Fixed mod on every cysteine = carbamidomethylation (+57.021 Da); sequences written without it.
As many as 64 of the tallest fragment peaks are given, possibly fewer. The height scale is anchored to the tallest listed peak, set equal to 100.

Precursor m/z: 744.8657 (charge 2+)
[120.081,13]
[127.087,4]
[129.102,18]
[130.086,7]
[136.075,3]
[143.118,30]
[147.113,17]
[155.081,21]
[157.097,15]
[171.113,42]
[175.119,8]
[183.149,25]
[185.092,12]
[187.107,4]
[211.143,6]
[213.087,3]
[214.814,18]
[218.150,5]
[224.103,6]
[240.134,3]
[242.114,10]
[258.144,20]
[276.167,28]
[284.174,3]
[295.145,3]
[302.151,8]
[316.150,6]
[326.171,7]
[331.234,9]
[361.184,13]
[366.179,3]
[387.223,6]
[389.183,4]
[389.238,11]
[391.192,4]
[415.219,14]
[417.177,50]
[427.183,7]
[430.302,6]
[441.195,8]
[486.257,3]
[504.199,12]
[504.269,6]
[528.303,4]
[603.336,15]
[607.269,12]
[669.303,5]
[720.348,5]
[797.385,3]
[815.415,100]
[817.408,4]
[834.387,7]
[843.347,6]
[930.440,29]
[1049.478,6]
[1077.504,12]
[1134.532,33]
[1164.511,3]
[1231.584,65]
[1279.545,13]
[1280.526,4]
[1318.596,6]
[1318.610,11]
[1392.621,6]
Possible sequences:
1) AVSPGFDPDVDLEK | 99%
Molecular formula: C66H101N15O24
Theoretical neutral mass: 1487.7144 Da
Precursor mass error: +1.6 ppm
Share of listed intensity explained: 68%
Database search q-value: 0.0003
Neutral mass: 1487.717 Da
Residues whose order the peaks leave open: A1-V2, P8-D9, L12-E13
Fragment assignments: 120.081 (F immonium) | 127.087 (int. PG-CO) | 129.102 (y1-H2O) | 130.086 (y1-NH3) | 143.118 (a2) | 147.113 (y1) | 155.081 (int. PG) | 157.097 (int. SP-CO) | 171.113 (b2) | 185.092 (int. SP) | 187.107 (int. VS) | 213.087 (int. DP) | 224.103 (int. SPG-H2O) | 240.134 (b3-H2O) | 242.114 (int. SPG) | 258.144 (b3) | 302.151 (int. PGF) | 389.183 (int. SPGF) | 389.238 (y3) | 417.177 (int. PGFD) | 427.183 (int. DPDV) | 486.257 (y4-H2O) | 504.269 (y4) | 603.336 (y5) | 815.415 (y7) | 930.440 (y8) | 1077.504 (y9) | 1134.532 (y10) | 1231.584 (y11) | 1318.610 (y12)

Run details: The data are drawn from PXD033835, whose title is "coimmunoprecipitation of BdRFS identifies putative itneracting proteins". Sample from Brachypodium distachyon. Recorded for this sample: material: leaf; health: healthy; extract: co-immunoprecipitation eluate, in-gel trypsin digest. Peptides were generated by digestion with trypsin. Run on Q Exactive HF. Peaks come from MaxQuant's processed lists, in which most multiply charged fragments are given as 1+.